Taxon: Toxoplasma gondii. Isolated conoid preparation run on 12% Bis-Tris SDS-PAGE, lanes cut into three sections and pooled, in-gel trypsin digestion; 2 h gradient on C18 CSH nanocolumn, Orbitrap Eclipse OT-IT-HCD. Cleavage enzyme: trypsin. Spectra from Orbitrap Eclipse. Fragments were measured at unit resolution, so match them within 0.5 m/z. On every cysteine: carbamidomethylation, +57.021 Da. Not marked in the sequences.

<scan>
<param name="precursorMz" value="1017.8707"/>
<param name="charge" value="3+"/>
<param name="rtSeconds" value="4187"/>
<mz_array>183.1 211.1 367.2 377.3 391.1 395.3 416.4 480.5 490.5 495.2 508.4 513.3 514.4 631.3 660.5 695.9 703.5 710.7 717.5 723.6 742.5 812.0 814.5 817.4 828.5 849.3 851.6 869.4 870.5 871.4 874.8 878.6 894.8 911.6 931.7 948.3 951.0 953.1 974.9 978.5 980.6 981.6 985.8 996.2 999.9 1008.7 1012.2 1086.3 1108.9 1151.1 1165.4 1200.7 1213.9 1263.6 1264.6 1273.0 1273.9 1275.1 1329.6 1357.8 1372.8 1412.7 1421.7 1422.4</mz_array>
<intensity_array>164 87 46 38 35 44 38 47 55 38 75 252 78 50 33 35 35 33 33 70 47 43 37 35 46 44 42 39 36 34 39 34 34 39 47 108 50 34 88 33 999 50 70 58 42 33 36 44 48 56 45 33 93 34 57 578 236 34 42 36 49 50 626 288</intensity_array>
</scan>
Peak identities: 980.6 -> y_26+++, 1421.7 -> y_25++, 1273.0 -> y_22++, 513.3 -> y_5, 183.1 -> a_2, 948.3 -> y_25+++, 1213.9 -> b_21++, 211.1 -> b_2, 514.4 -> y_5 isotope, 508.4 -> b_5, 723.6 -> y_7, 1372.8 -> y_24++, 367.2 -> a_4, 1086.3 -> y_19++, 395.3 -> b_4, 851.6 -> y_8, 495.2 -> y_5-H2O, 416.4 -> y_4, 377.3 -> b_4-H2O
Top candidate: LPPSLPFEGSTHYRDEFQVKPLPPATK, probability 0.99
Elemental formula: C142H215N35O40
Error: +1.2 ppm
Matched intensity: 59%
Backbone bonds with an ion: 11 of 26
Organism: Toxoplasma gondii